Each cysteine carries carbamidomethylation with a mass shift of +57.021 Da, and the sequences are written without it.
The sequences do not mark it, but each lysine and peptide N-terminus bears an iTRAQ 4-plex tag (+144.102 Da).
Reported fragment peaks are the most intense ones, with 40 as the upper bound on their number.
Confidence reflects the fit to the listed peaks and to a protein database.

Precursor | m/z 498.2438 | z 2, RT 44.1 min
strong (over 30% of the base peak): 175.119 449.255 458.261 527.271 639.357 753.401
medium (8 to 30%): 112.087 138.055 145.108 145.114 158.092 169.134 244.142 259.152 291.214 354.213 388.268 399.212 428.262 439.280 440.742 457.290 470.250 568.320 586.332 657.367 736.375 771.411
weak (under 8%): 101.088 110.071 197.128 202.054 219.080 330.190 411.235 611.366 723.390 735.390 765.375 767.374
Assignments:
m/z 175.119: y1
m/z 428.262: y4
m/z 259.152: b1
m/z 330.190: b2
m/z 158.092: y1-NH3
m/z 354.213: y3-NH3
m/z 411.235: y4-NH3
m/z 568.320: y6-H3PO4
m/z 639.357: y7-H3PO4
m/z 399.212: b3-H3PO4
m/z 470.250: b4-H3PO4
m/z 527.271: b5-H3PO4
m/z 723.390: b7-H3PO4
m/z 449.255: precursor-H3PO4^2
m/z 169.134: internal PV-CO
m/z 197.128: internal PV
m/z 112.087: Imm-R-NH3
m/z 145.108: cleaved tag
Proposed peptide: NAS(ph)AGPVR (prob. 99%)
Theoretical neutral mass: 994.4719 Da | Precursor mass error: +1.2 ppm | Share of listed intensity explained: 52% | Measured neutral mass: 994.473 Da

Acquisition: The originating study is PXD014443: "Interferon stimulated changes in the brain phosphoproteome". Sample origin: Mus musculus. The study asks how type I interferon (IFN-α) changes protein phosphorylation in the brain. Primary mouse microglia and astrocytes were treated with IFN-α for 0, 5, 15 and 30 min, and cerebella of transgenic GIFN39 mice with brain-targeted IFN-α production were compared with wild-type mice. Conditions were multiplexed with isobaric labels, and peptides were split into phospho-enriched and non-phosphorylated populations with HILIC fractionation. Recorded for this sample: material: primary astrocytes; extract: singly phosphorylated peptides; fraction: 2. Protease: trypsin. Spectrometer: Q Exactive.